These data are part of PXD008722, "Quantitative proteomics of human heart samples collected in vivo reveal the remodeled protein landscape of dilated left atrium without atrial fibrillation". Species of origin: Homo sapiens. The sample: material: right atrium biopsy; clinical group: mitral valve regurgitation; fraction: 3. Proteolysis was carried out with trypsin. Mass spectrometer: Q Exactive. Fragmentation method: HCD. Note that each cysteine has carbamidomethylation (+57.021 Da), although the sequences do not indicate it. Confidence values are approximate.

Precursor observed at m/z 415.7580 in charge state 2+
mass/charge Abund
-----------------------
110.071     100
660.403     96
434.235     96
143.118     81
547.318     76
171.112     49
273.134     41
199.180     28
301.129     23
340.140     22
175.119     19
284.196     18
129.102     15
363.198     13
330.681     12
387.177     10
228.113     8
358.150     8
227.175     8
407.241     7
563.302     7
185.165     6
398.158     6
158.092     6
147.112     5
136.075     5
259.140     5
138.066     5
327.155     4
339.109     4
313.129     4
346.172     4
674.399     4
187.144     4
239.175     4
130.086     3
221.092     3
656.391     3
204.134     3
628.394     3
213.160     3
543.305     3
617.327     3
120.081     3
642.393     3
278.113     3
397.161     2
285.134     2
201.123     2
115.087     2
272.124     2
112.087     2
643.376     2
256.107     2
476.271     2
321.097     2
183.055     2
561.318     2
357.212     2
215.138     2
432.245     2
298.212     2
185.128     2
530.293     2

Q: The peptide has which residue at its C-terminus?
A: R = arginine.

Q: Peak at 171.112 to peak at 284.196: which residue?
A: The gap is 113.084, which matches leucine or isoleucine (L/I), residue mass 113.084.

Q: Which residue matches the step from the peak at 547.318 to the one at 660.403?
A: Peak-to-peak difference 113.085; matches leucine or isoleucine (L/I), residue mass 113.084.

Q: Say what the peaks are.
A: 175.119 = y1 +R, 363.198 = y3 +ST, 434.235 = y4 +A, 547.318 = y5 +I, 660.403 = y6 +L, 171.112 = b2 +AV, 284.196 = b3 +L, 656.391 = b7, 158.092 = y1-NH3, 259.140 = y2-NH3, 346.172 = y3-NH3, 530.293 = y5-NH3, 642.393 = y6-H2O, 643.376 = y6-NH3, 143.118 = a2, 407.241 = precursor-NH3++, 185.128 = internal IA, 185.165 = internal VL-CO, 199.180 = internal LI-CO, 213.160 = internal VL, 227.175 = internal LI, 298.212 = internal LIA, 112.087 = immonium R-NH3

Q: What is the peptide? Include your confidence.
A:
  AVLIASTR [0.99]

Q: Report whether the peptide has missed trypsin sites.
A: None were missed.

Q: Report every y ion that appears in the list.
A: y1, y3, y4, y5 and y6.